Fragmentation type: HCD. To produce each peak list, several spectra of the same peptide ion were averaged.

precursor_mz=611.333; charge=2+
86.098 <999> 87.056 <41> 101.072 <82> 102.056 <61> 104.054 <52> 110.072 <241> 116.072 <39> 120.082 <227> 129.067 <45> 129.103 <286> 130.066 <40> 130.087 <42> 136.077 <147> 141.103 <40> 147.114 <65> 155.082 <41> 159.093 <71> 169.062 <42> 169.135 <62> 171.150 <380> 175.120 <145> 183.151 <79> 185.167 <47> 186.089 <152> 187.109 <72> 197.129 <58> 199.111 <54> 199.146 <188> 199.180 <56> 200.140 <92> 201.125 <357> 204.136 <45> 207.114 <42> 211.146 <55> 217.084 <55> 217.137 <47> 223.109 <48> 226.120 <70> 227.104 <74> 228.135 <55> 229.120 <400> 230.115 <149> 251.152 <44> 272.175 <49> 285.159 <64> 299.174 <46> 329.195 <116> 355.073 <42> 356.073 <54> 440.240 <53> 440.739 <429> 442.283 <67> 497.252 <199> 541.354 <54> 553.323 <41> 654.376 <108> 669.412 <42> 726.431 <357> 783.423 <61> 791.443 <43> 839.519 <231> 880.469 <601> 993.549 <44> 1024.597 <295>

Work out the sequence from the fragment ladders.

Converting the precursor at m/z 611.333 (2+) to neutral mass gives 1220.651 Da.

The y-ion series, read from the C-terminus, with a start of 19.018 (water plus a proton):
y1 175.120: +156.102 = R
y3 440.240: +265.120 = perhaps H + Q (order unknown)
y4 553.323: +113.083 = L/I
y5 654.376: +101.053 = T
y6 783.423: +129.047 = E
y7 880.469: +97.046 = P
y8 993.549: +113.080 = L/I
Remaining mass between the last y ion and MH+: 228.11 = perhaps D + L/I, or E + V, or M + P (order unknown)

What the steps support is [228.11 Da]LPETL[265.120 Da]R; they leave the rest open. I and L are not distinguished.

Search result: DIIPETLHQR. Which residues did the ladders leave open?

The gap of 228.11 is DI, calculated 228.111.
The gap of 265.120 is HQ, calculated 265.117.
Calculated mass 1220.651 Da; observed 1220.651 Da.

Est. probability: 99%
Annotated peaks:
175.12  y1
440.24  y3
553.32  y4
654.38  y5
783.42  y6
880.47  y7
440.74  y7++
993.55  y8
229.12  b2
201.13  a2
183.15  IP-CO internal
199.11  PE-CO internal
211.15  IP internal
227.10  PE internal
251.15  LH internal
86.10  imm. L/I
101.07  imm. Q
102.06  imm. E
110.07  imm. H